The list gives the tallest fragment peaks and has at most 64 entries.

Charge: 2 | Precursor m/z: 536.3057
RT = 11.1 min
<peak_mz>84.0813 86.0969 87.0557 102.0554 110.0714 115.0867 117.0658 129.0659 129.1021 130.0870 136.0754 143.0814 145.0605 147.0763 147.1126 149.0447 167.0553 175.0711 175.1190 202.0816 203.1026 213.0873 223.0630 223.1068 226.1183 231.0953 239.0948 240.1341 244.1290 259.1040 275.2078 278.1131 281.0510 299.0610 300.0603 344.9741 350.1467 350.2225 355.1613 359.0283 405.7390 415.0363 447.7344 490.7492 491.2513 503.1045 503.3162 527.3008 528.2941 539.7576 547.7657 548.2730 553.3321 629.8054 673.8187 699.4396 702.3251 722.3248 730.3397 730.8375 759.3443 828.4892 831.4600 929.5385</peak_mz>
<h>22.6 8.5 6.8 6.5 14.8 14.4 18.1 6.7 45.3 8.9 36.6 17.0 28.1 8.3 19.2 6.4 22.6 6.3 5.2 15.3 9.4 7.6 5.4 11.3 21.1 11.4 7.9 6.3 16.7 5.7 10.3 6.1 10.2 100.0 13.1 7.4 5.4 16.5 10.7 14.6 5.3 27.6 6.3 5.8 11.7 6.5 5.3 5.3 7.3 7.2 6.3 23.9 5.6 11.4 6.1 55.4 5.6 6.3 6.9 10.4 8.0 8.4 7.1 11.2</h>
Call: AATEPVVEKK 0.99
Elemental formula: C47H82N12O16 | Intensity explained: 35% | Bond coverage: 6 of 9 | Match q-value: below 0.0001 | Precursor neutral mass: 1070.597 Da
Assigned peaks:
- imm. K-17, 84.0813
- imm. E, 102.0554
- a2, 115.0867
- y1-18, 129.1021
- y1-17, 130.0870
- b2, 143.0814
- y1, 147.1126
- b3-18, 226.1183
- b3, 244.1290
- y2, 275.2078
- y6^2+, 350.2225
- b4-18, 355.1613
- y7-18^2+, 405.7390
- y4, 503.3162
- p-18^2+, 527.3008
- int. PVVEK, 553.3321
- y6, 699.4396
- y7, 828.4892
- y8, 929.5385

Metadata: Material from Nasonia vitripennis was analysed. Proteins were proteolysed with trypsin. Measurements were performed with Q Exactive HF as the instrument.